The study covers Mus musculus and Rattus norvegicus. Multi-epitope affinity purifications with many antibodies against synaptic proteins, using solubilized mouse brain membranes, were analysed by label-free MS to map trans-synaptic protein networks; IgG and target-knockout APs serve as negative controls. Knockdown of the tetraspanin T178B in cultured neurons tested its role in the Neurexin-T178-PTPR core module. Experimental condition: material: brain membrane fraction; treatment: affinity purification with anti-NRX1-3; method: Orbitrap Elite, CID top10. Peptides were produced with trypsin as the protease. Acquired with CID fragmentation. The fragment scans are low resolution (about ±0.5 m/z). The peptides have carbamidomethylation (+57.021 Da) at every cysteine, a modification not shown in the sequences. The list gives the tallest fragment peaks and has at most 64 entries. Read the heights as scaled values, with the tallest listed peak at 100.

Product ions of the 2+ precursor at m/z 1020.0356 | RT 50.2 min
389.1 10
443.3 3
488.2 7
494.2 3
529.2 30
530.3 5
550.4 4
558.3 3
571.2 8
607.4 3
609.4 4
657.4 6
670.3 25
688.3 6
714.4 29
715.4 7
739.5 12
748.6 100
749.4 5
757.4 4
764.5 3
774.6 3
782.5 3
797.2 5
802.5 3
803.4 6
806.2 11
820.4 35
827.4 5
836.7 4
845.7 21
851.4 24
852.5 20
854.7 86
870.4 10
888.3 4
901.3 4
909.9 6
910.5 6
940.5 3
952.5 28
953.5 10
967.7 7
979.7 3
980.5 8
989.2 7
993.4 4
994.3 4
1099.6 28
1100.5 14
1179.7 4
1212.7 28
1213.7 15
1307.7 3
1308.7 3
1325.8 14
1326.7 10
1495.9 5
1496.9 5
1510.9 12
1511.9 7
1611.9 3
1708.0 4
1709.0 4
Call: TTEPN[Deamidated]GLILFTHGKPQER
Posterior probability: 95%
Alternatives: none found
Modified residues: deamidation on N5; Theoretical neutral mass: 2038.0484 Da; Precursor error: +4.1 ppm; Explained intensity: 67%; Cleavages seen: 10 of 17; Neutral mass: 2038.057 Da; Residues the ladder does not order: T1-E3, G6-L7, H12-G13, P15-R18
Peak annotations: 529.2: y4, 530.3: y4 M+1, 550.4: y9++, 657.4: y5, 714.4: b7 or y6, 739.5: y13-H2O++, 748.6: y13++, 806.2: y14++, 827.4: b8, 845.7: y15-H2O++, 851.4: y7, 854.7: y15++, 940.5: b9, 952.5: y8, 953.5: y8 M+1, 1099.6: y9, 1100.5: y9 M+1, 1212.7: y10, 1213.7: y10 M+1, 1325.8: y11, 1326.7: y11 M+1, 1495.9: y13, 1496.9: y13 M+1, 1510.9: b14, 1511.9: b14 M+1